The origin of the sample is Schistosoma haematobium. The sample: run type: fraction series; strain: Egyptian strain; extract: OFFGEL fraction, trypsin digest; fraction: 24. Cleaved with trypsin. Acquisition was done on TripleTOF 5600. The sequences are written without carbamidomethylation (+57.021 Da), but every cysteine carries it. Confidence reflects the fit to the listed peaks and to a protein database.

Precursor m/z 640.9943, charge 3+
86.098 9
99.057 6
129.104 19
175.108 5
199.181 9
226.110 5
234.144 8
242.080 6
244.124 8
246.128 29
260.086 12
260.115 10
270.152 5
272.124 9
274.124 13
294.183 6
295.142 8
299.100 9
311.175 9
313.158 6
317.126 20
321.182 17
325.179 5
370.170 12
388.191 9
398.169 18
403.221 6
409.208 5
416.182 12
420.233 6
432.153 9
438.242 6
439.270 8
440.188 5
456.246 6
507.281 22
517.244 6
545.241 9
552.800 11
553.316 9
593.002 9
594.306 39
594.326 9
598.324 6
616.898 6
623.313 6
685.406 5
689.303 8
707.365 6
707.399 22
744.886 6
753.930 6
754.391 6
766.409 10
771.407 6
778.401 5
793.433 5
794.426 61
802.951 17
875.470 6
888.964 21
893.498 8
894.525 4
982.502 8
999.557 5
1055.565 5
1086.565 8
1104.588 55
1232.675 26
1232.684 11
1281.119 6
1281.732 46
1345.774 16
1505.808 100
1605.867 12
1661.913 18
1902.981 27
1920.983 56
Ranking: {"GSN[Deamidated]GVCIKPNVSLSSVSSK": 0.98}
Molecular formula: C79H137N23O30S; Theoretical neutral mass: 1919.9622 Da; Explained intensity: 65%; Stretches of unproven order: G1-S2, P9-N10, S15-V16, S18-K19
Fragment assignments: 86.098 (immonium L/I), 129.104 (y1-H2O), 234.144 (y2), 242.080 (b3-H2O), 246.128 (internal-CI-CO), 260.086 (b3), 272.124 (internal-N[Deamidated]GV), 274.124 (internal-CI), 299.100 (b4-H2O), 311.175 (internal-PNV), 317.126 (internal-GVC), 321.182 (y3), 398.169 (b5-H2O), 403.221 (y4-NH3), 416.182 (b5), 438.242 (y9-H2O^2), 439.270 (internal-KPNV), 507.281 (y5), 552.800 (y11^2), 594.306 (y6), 598.324 (internal-PNVSLS), 689.303 (b7), 707.399 (y7), 744.886 (y14-NH3^2), 794.426 (y8), 802.951 (y15^2), 875.470 (y9-H2O), 888.964 (y17^2), 893.498 (y9), 1086.565 (y11-H2O), 1104.588 (y11), 1232.684 (y12), 1345.774 (y13), 1505.808 (y14), 1661.913 (y16), 1920.983 (prec)